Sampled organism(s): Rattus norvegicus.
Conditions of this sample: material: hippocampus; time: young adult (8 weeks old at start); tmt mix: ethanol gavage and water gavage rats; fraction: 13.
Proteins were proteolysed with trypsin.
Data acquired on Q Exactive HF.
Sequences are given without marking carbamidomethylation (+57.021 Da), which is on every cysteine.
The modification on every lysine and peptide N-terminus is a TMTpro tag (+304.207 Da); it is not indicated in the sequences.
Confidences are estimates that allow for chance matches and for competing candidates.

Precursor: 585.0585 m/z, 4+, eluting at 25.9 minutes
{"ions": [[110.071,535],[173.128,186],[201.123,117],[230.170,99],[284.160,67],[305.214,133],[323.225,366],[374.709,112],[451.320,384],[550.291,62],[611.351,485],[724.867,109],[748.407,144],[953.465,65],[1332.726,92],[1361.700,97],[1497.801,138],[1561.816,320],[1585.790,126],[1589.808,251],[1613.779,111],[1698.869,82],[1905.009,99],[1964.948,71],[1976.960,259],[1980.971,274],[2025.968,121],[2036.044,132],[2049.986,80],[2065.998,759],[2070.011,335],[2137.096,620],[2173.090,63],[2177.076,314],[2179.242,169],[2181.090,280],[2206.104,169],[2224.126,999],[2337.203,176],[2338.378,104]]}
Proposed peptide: LSTMTRPSPGPCHCK
Estimated confidence: probable
Modified residues: only the fixed ones
Formula: C86[13C]14H167N25[15N]4O28S3
Calculated mass: 2336.2049 Da
Precursor mass error: +0.0 ppm
Matched intensity: 29%
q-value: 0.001
From protein: Kinesin-like protein KIF1A (Kif1a, F1M4A4)
Species: Rattus norvegicus
Neutral mass: 2336.205 Da
Order taken from the database: L1-G10, P11-C12
Annotated peaks: {"451.320": "y1", "611.351": "y2", "748.407": "y3", "374.709": "y3++", "1332.726": "b10", "1589.808": "b12", "1561.816": "a12", "2337.203": "precursor", "110.071": "imm(H)", "305.214": "intact tag"}